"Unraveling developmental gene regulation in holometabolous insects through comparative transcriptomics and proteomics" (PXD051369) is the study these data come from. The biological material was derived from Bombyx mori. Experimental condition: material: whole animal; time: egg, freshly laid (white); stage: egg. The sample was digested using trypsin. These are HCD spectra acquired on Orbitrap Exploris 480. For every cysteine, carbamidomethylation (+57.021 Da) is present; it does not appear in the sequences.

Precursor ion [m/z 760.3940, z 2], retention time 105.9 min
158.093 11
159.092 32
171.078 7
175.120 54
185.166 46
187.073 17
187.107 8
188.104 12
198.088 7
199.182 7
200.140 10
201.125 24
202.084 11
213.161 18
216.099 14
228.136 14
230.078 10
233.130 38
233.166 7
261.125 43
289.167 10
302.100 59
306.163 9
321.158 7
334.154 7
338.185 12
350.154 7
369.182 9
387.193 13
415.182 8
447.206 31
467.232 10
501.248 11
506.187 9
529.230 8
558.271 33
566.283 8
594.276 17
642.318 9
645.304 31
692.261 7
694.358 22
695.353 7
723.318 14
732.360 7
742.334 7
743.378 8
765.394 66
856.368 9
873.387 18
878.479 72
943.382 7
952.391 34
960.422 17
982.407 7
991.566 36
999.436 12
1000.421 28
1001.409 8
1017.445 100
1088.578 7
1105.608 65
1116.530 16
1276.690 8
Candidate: ADDINLLANIYER
Chance of being right: 95%
PTMs: none
Formula: C66H106N18O23
Theoretical neutral mass: 1518.7678 Da
Intensity explained: 36%
Backbone bonds with an ion: 9 of 12
Protein: BRCA1-associated ATM activator 1 (A0A8R2R5Q8)
Location: 856-868
Organism: Bombyx mori
Measured neutral mass: 1518.773 Da
Order taken from the database: A1-D2, N9-I10, Y11-E12
Peaks accounted for:
y(1)+	175.120
y(3)+	467.232
y(5)+	694.358
y(6)+	765.394
y(7)+	878.479
y(8)+	991.566
y(9)+	1105.608
b(2)+	187.073
b(3)+	302.100
b(4)+	415.182
b(5)+	529.230
b(6)+	642.318
y(1)-NH3+	158.093
y(9)-NH3+	1088.578
a(4)+	387.193
Apparently also in the isolation window: VLPYWFENDVGSNNSGYYR, 3+, precursor 760.69. Ions: b(2)+ 213.161, y(2)+ 338.185, y(3)+ 501.248, y(4)+ 558.271, y(5)+ 645.304, y(7)+ 873.387, y(8)+ 960.422, y(9)+ 1017.445